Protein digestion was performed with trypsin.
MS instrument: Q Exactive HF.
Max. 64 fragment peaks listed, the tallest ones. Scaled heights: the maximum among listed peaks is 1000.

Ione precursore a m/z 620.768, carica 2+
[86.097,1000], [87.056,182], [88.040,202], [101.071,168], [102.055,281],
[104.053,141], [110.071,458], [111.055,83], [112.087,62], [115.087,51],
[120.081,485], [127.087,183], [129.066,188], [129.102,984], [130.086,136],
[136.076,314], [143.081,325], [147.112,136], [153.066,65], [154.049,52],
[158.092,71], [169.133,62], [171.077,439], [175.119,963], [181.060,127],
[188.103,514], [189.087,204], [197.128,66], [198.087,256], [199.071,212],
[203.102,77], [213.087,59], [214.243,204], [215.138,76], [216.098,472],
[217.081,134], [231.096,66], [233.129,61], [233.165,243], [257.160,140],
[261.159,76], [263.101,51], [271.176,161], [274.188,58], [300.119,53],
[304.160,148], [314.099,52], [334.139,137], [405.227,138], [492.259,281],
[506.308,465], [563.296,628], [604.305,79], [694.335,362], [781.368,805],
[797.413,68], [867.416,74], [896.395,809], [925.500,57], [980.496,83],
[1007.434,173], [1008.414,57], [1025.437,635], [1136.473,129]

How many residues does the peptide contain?
Residues: 11.

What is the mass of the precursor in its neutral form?
It comes to 1239.521 Da, via (m/z − 1.00728) × 2.

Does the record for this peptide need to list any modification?
No.

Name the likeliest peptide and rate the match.
NTEDSMASMVR
Reliability: 99%

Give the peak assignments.
a_1 87.06
Imm-D 88.04
Imm-E 102.06
Imm-M 104.05
Imm-R-17 112.09
y_1-17 158.09
y_1 175.12
a_2 188.10
b_2-18 198.09
b_2-17 199.07
internal TE-28 203.10
internal TE-18 213.09
b_2 216.10
internal TE 231.10
y_2-17 257.16
y_2 274.19
y_3 405.23
y_4 492.26
y_5 563.30
y_6 694.34
y_7 781.37
y_8 896.40
y_9-18 1007.43
y_9-17 1008.41
y_9 1025.44

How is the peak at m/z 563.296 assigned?
m/z 563.296 represents y_5, namely the last 5 residues (ASMVR), charge 1+.